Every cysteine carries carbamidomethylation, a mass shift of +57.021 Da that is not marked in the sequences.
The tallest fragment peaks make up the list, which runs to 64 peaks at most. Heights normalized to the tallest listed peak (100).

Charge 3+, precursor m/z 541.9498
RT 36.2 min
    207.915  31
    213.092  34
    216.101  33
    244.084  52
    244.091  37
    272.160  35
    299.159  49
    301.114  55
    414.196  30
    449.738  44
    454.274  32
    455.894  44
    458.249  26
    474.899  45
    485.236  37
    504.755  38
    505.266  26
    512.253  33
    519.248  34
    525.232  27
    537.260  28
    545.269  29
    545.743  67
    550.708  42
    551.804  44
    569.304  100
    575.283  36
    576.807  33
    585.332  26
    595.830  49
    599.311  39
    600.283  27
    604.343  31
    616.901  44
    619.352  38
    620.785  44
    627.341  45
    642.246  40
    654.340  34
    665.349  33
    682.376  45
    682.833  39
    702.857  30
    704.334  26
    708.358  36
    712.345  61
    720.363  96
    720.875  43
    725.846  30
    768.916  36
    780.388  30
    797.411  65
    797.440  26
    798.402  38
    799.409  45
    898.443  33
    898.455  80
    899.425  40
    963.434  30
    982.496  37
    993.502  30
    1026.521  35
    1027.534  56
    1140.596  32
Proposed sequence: AINEGLQTDIDHAVK (0.99)
Modifications: none
Elemental formula: C69H114N20O25
Calculated mass: 1622.8264 Da
Error: +0.7 ppm
Intensity explained: 30%
Cleavages seen: 8 of 14
Taxon: Candidatus Lokiarchaeum
Measured neutral mass: 1622.828 Da
Order taken from the database: A1-I2, N3-G5, H12-K15
Peak assignments:
m/z 454.274: y4+
m/z 569.304: y5+
m/z 682.376: y6+
m/z 797.411: y7+
m/z 898.455: y8+
m/z 449.738: y8++
m/z 1026.521: y9+
m/z 720.363: y13++
m/z 485.236: b5+
m/z 665.349: y6-NH3+
m/z 780.388: y7-NH3+
m/z 504.755: y9-H2O++
m/z 654.340: y12-H2O++
m/z 708.358: b7-H2O+
m/z 301.114: int NEG
m/z 414.196: int INEG

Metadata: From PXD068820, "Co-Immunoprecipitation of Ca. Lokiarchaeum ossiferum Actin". The sample was sourced from Candidatus Lokiarchaeum ossiferum. The sample: material: formaldehyde-crosslinked cell lysate; treatment: anti-Lokiactin antibody pull-down; extract: immunoprecipitation, on-bead digest. Digestion: trypsin. Note that the instrument was timsTOF HT.